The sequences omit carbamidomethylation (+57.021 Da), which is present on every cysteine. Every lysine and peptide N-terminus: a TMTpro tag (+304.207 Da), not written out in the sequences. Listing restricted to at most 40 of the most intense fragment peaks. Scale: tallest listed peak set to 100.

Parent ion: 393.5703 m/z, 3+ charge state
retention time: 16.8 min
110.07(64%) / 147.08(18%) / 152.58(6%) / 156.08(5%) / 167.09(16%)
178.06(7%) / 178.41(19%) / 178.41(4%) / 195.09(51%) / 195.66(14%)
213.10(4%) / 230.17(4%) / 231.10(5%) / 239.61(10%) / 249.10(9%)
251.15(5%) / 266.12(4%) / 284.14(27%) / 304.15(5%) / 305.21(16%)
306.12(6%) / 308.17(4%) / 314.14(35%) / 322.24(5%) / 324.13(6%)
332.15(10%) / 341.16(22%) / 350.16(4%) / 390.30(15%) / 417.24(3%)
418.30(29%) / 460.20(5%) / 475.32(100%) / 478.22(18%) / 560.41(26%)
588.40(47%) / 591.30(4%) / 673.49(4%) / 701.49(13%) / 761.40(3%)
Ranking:
1. IGLIHGHQ [99%]
Modified residues: only the fixed ones | Molecular formula: C47[13C]7H88N14[15N]2O13 | Mass error: -0.1 ppm | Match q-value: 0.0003 | Protein match: Vacuolar protein sorting-associated protein 29 (VPS29, Q9UBQ0) | Protein positions: 82-89 | Taxon: Homo sapiens | Measured neutral mass: 1177.689 Da | Cleavage: one end was not made by the enzyme | Order taken from the database: none
What each peak is: y1 = 147.08 | y2 = 284.14 | y3 = 341.16 | y4 = 478.22 | y4 2+ = 239.61 | y5 = 591.30 | y7 = 761.40 | b1 = 418.30 | b2 = 475.32 | b3 = 588.40 | b4 = 701.49 | y2-H2O = 266.12 | y3-NH3 = 324.13 | y4-H2O = 460.20 | y4-NH3 2+ = 231.10 | a1 = 390.30 | a3 = 560.41 | a4 = 673.49 | int. HG-CO = 167.09 | int. HG = 195.09 | int. IH = 251.15 | int. IHG = 308.17 | int. HGH = 332.15 | immonium H = 110.07 | tag ion = 305.21

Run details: The sample was obtained from Homo sapiens. Conditions of this sample: strain: HCT116; material: cell lysate; extract: soluble fraction after 48-58 °C heat gradient; multiplexed treatments: water control, O-acetyl-ADP-ribose, ADP-ribose, nicotinamide, NAD, AMP (1 mM each). Enzyme used for proteolysis: trypsin. Note that the data were acquired on Orbitrap Fusion Lumos with HCD fragmentation.